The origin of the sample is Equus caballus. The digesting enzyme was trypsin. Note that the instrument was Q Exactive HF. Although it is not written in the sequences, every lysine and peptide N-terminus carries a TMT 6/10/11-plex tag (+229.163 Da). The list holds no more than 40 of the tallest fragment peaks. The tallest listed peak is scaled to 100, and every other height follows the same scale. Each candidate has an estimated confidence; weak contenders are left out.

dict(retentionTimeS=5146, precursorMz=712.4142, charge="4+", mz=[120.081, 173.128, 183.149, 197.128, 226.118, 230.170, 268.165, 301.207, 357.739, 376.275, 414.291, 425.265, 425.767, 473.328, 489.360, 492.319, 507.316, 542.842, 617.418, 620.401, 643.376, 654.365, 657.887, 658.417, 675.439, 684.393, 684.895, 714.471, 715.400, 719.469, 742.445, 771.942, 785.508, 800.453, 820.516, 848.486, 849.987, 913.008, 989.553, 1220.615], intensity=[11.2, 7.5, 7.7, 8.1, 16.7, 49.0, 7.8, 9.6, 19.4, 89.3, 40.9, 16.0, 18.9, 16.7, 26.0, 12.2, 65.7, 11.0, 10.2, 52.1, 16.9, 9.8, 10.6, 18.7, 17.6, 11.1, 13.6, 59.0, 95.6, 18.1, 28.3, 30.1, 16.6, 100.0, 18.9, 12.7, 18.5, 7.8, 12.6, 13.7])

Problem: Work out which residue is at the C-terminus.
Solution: The residue is lysine (K).

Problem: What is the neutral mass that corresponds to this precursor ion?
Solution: In daltons, 2845.628, from (m/z − 1.00728) × 4.

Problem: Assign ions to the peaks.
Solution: 230.170 = intact tag, 376.275 = y_1, 492.319 = b_5++, 507.316 = y_2, 542.842 = b_6++, 620.401 = y_3, 657.887 = b_8++, 715.400 = b_9++, 719.469 = y_4, 771.942 = b_10++, 800.453 = b_11++, 820.516 = y_5, 849.987 = b_12++, 913.008 = b_14-H2O++

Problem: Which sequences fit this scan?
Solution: KGEPITTEDLGVSGALTVLMK
Match probability: 0.99

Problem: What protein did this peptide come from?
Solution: C-1-tetrahydrofolate synthase, cytoplasmic (MTHFD1, A0A9L0SVF2), residues 596 to 616.

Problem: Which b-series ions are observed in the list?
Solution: b5, b6, b8, b9, b10, b11 and b12.

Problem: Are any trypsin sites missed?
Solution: Yes; the enzyme missed 1, after K1.

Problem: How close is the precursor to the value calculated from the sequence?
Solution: The calculated m/z comes out at 712.4184, for an error of -5.8 ppm.